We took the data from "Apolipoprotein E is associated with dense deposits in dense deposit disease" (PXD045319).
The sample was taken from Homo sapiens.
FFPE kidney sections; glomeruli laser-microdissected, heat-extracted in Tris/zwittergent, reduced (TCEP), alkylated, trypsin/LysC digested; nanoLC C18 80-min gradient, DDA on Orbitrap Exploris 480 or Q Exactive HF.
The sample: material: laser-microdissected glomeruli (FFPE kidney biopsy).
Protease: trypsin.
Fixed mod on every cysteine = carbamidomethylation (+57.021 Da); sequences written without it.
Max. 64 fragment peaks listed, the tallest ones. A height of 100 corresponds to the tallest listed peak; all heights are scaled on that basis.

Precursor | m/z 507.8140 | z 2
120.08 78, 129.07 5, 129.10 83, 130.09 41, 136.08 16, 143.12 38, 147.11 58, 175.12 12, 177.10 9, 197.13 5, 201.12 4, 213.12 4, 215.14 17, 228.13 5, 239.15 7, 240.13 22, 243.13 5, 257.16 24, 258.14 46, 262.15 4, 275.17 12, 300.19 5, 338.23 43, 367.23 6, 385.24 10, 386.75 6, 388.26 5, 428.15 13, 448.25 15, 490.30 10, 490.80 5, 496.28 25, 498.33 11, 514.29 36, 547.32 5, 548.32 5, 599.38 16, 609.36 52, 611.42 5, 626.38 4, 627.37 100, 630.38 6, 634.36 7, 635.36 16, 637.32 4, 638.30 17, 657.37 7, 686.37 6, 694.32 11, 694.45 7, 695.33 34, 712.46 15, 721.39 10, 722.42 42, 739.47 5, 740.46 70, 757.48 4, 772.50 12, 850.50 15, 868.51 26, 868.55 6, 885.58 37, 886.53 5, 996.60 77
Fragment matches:
y1+	147.11
y2+	275.17
y3+	388.26
y5+	630.38
y6+	772.50
y6++	386.75
y7+	885.58
b2+	243.13
b3+	385.24
b4+	514.29
b5+	627.37
b6+	740.46
b7+	868.51
y1-H2O+	129.10
y1-NH3+	130.09
y2-H2O+	257.16
y2-NH3+	258.14
y7-NH3+	868.55
b3-H2O+	367.23
b4-H2O+	496.28
b5-H2O+	609.36
b7-H2O+	850.50
a2+	215.14
a5+	599.38
a6+	712.46
Assignment: ELK(+14.02)ELIQK - 90%
Elemental formula: C46H83N11O14
Cleavages seen: 7 of 7
Measured neutral mass: 1013.613 Da